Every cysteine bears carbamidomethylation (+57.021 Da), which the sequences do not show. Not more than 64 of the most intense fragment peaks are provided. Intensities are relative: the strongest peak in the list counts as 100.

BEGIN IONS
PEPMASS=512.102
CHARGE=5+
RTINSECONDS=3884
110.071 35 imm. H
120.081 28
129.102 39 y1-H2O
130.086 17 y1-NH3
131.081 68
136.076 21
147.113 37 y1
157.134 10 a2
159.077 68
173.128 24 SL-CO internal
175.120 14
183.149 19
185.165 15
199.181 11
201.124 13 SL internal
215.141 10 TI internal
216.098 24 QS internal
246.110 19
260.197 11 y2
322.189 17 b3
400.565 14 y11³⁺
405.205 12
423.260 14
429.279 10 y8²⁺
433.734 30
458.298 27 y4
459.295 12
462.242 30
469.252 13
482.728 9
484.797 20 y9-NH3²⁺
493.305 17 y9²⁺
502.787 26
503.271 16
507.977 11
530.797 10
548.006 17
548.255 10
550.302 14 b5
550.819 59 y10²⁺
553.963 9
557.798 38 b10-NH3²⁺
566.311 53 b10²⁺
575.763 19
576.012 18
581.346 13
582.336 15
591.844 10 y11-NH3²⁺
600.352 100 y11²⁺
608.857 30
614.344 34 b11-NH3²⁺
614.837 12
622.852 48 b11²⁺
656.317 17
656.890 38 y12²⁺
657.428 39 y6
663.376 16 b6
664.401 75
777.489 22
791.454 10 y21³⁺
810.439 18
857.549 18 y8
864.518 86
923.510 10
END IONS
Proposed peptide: IAHLDLKPENILVDQSLAKPTIK, probability 0.99
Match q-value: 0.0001
Protein: Triple functional domain protein (Trio, Q0KL02)
Precursor neutral mass: 2555.474 Da

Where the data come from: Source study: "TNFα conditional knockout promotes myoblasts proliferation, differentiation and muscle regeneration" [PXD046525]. The biological material was derived from Mus musculus. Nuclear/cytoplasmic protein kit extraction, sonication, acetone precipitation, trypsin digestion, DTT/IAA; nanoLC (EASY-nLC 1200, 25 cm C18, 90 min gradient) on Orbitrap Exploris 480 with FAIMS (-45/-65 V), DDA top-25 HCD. Digestion enzyme: trypsin. Run on Orbitrap Exploris 480, fragmented with HCD.